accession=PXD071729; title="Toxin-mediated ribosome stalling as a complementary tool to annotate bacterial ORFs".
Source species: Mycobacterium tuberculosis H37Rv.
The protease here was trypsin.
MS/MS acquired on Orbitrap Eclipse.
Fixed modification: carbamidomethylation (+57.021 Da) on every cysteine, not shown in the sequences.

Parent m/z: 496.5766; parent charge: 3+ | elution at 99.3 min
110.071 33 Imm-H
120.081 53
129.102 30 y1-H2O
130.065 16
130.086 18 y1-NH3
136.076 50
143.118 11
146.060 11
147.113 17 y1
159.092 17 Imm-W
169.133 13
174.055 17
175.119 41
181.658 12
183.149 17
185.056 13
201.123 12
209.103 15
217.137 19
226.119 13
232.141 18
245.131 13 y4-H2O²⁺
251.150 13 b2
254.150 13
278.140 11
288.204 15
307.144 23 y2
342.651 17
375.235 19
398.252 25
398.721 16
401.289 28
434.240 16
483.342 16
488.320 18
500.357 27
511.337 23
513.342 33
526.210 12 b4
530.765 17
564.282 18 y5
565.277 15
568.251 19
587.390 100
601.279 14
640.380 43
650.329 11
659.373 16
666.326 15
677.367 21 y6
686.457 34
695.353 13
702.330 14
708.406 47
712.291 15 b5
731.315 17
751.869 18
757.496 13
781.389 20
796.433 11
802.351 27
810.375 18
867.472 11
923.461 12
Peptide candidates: {"HLDCWVLGTVCK": "high"}
PTMs: only the fixed ones; Molecular formula: C65H102N18O18S2; Monoisotopic mass: 1486.7061 Da; Precursor mass error: +1.3 ppm; Backbone bonds with an ion: 7 of 11; Source protein: Phosphoribosylformylglycinamidine cyclo-ligase (purM, I6Y4V6); Observed mass: 1486.708 Da; Order not shown by the fragments: H1-L2, D3-C4, G8-V10
Looks chimeric with: HAIGADTLGYISLR (3+, m/z 496.27): 175.119 y1; 209.103 b2; 288.204 y2; 375.235 y3; 488.320 y4; 565.277 b6; 666.326 b7; 708.406 y6